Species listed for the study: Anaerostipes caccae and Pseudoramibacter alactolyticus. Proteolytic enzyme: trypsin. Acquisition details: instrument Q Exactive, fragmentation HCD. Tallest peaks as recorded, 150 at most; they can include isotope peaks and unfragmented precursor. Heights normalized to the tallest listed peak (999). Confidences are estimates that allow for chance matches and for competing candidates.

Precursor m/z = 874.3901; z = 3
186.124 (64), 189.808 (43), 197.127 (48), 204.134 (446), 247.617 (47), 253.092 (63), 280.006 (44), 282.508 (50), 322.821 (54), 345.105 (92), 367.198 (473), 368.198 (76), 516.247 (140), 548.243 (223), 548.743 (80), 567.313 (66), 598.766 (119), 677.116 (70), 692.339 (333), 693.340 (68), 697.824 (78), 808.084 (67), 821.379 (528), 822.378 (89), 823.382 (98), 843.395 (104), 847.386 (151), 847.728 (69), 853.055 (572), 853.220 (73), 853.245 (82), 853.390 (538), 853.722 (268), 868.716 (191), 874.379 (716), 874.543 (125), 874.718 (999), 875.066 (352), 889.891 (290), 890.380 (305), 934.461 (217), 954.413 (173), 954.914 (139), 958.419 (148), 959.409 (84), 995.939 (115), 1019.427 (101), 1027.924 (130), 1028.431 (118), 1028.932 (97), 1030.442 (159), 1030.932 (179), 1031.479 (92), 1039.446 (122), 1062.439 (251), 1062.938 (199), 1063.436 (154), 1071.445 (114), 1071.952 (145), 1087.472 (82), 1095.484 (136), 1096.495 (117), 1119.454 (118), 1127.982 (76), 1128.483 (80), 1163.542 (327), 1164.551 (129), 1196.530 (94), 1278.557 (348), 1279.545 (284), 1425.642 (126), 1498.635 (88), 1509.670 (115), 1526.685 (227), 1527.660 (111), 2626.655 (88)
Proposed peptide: RVYTGDEINDDFTHDEM[Oxidation]SIYGK, probability 0.99
Mods: oxidation on M17
Calculated mass: 2620.1388 Da
Explained intensity: 66%
From protein: Glycolate oxidase, subunit GlcD (ANACAC_01345, B0MCQ3)
Position in protein: 24-45
Organism: Anaerostipes caccae
Observed mass: 2620.148 Da
Residues whose order the peaks leave open: R1-D6, N9-D10, G21-K22
Matched peaks:
mz,ion
204.13,y2
367.20,y3
567.31,y5
843.40,y7
958.42,y8
1095.48,y9
548.24,y9(2+)
1196.53,y10
598.77,y10(2+)
692.34,b6
821.38,b7
934.46,b8
1163.54,b10
1278.56,b11
1425.64,b12
1526.69,b13
889.89,b15(2+)
954.41,b16(2+)
1027.92,b17(2+)
1071.45,b18(2+)
1127.98,b19(2+)
186.12,y2-H2O
1031.48,b9-NH3
516.25,b9-NH3(2+)
1509.67,b13-NH3
823.38,b14-H2O(2+)
1019.43,b17-NH3(2+)
1062.44,b18-H2O(2+)
1119.45,b19-NH3(2+)
853.06,parent-CH4SO(3+)
868.72,parent-NH3(3+)
253.09,int HD
345.11,int NDD
368.20,y3 isotope
548.74,y9(2+) isotope
693.34,b6 isotope
822.38,b7 isotope
853.39,parent-CH4SO(3+) isotope
853.72,parent-CH4SO(3+) 2nd isotope
954.91,b16(2+) isotope
1028.43,b17(2+) isotope
1028.93,b17(2+) 2nd isotope
1062.94,b18-H2O(2+) isotope
1063.44,b18-H2O(2+) 2nd isotope
1071.95,b18(2+) isotope
1096.50,y9 isotope
1128.48,b19(2+) isotope
1164.55,b10 isotope